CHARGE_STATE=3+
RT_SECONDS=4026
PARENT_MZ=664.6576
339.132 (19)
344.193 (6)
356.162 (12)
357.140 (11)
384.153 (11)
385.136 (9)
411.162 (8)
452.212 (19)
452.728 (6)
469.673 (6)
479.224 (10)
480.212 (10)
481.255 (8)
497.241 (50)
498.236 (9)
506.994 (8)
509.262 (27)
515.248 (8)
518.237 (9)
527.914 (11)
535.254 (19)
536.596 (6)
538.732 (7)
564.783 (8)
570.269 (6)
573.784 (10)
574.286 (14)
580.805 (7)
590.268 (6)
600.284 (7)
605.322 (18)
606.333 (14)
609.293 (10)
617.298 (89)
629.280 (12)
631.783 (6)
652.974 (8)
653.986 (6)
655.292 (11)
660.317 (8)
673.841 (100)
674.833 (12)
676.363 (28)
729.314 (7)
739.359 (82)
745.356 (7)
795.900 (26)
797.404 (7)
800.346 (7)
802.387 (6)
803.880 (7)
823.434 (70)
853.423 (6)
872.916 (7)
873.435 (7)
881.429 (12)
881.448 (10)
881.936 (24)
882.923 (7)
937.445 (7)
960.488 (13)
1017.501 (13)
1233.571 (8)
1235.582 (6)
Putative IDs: {"ETGNLMISEGHFASETIR": "firm, 99%"}
Elemental formula: C84H134N24O30S
Calculated mass: 1990.9418 Da
Mass error: +4.6 ppm
From protein: Spectrin alpha chain, non-erythrocytic 1 (SPTAN1, Q13813)
Location: 104-121
Taxon: Homo sapiens
Precursor neutral mass: 1990.951 Da
Cleavage: one end was not made by the enzyme
What each peak is: {"y5": 605.32, "y6": 676.36, "y7": 823.43, "y8": 960.49, "y9": 1017.50, "y9^2+": 509.26, "y10^2+": 573.78, "y11": 1233.57, "y11^2+": 617.30, "y12^2+": 673.84, "y13^2+": 739.36, "y14^2+": 795.90, "y16^2+": 881.43, "b5": 515.25, "y10-H2O^2+": 564.78, "y16-NH3^2+": 872.92, "b4-H2O": 384.15, "b4-NH3": 385.14, "b5-H2O": 497.24, "b14-NH3^2+": 729.31, "int SEGH": 411.16, "y10^2+ 13C": 574.29, "y16^2+ 13C": 881.94}

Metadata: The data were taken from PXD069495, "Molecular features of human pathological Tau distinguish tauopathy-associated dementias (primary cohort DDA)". Sample from Homo sapiens. Recorded for this sample: material: cerebral cortex; clinical group: Alzheimer disease; extract: sarkosyl-insoluble fraction. Protease: trypsin. Analysis was carried out on timsTOF Pro.